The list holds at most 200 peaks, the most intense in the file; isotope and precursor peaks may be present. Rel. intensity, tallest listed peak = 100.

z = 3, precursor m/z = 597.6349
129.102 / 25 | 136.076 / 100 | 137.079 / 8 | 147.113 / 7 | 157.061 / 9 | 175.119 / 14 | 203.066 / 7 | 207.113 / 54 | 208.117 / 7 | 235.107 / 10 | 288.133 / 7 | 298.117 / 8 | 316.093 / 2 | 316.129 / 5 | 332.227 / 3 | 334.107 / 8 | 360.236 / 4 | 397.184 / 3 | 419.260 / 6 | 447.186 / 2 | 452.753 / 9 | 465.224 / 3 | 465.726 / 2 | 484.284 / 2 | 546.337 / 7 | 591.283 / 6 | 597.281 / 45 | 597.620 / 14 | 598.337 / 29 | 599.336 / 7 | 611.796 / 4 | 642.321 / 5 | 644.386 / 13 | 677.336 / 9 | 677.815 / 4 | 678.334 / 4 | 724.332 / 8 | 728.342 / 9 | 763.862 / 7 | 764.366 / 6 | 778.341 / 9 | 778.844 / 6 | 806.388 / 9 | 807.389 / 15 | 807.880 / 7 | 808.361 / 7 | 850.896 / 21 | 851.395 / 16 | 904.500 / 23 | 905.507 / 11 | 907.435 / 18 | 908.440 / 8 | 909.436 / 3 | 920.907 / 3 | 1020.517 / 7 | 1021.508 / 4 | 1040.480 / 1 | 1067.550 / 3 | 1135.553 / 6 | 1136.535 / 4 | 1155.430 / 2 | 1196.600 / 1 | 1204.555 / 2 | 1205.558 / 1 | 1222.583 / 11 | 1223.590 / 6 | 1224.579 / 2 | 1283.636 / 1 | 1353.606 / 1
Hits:
1) KMTFSEYPYNNLRK, highly likely, 90%
PTMs: none
Molecular formula: C81H123N21O23S
Calculated mass: 1789.8821 Da
Cleavages seen: 6 of 13
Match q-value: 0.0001
Protein: Cyclin-dependent kinase 11B (Cdk11b, P24788)
Position in protein: 662-675
Neutral mass: 1789.883 Da
Fragment matches: y1-H2O = 129.102 | imm(Y) = 136.076 | imm(Y) 13C = 137.079 | y1 = 147.113 | y7++ = 452.753 | y10++ = 642.321 | y5 = 644.386 | b6 = 724.332 | y7 = 904.500 | y7 13C = 905.507 | y9 = 1196.600 | y10 = 1283.636
Probable second peptide in the scan: AYSDMSDLTEEESGKK (3+), giving b2 = 235.107 | y3 = 332.227 | y4 = 419.260 | y7 = 806.388 | y8 = 907.435 | y9 = 1020.517 | y10 = 1135.553 | y11 = 1222.583

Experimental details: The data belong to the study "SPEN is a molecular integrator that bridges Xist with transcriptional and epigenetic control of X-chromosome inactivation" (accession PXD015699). Source species: Mus musculus. Peptides were generated by digestion with trypsin. Acquired on Q Exactive HF-X with HCD.